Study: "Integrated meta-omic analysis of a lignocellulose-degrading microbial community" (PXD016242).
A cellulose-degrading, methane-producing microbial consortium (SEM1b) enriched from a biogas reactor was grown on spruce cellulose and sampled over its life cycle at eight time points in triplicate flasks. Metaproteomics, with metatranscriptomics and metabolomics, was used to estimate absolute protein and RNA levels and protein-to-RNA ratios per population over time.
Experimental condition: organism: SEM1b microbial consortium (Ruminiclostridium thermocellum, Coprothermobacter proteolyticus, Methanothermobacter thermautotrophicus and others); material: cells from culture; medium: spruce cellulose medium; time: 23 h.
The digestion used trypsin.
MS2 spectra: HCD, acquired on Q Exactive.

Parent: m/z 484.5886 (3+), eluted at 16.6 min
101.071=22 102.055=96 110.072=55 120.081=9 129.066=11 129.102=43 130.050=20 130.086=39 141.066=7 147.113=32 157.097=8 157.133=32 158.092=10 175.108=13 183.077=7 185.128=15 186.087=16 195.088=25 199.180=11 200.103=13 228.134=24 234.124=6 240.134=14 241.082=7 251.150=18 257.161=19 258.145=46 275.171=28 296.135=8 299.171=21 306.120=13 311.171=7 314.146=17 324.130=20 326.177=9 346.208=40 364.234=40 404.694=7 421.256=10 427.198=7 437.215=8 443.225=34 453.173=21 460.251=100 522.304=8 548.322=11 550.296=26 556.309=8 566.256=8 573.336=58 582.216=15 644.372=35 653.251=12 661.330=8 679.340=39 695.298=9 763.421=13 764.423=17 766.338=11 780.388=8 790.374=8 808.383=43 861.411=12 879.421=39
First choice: LIHGEEEALNAQK [98%]
PTMs: none | Elemental formula: C62H102N18O22 | Backbone bonds with an ion: 10 of 12 | Precursor neutral mass: 1450.744 Da | Order not shown by the fragments: L1-H3
Interpreted peaks: 147.113 [y1 +K] | 275.171 [y2 +Q] | 346.208 [y3 +A] | 460.251 [y4 +N] | 573.336 [y5 +L] | 644.372 [y6 +A] | 364.234 [b3 +LIH] | 421.256 [b4 +G] | 550.296 [b5 +E] | 679.340 [b6 +E] | 808.383 [b7 +E] | 404.694 [b7++] | 879.421 [b8 +A] | 129.102 [y1-H2O] | 130.086 [y1-NH3] | 257.161 [y2-H2O] | 258.145 [y2-NH3] | 443.225 [y4-NH3] | 556.309 [y5-NH3] | 661.330 [b6-H2O] | 790.374 [b7-H2O] | 861.411 [b8-H2O] | 199.180 [a2] | 522.304 [a5] | 780.388 [a7] | 157.133 [int AL-CO] | 158.092 [int NA-CO] | 185.128 [int AL] | 186.087 [int NA] | 195.088 [int HG] | 200.103 [int AQ] | 228.134 [int LN] | 251.150 [int IH] | 299.171 [int ALN] | 306.120 [int HGE-H2O] | 314.146 [int NAQ] | 324.130 [int HGE] | 437.215 [int IHGE] | 453.173 [int HGEE] | 101.071 [Imm-Q] | 102.055 [Imm-E] | 110.072 [Imm-H]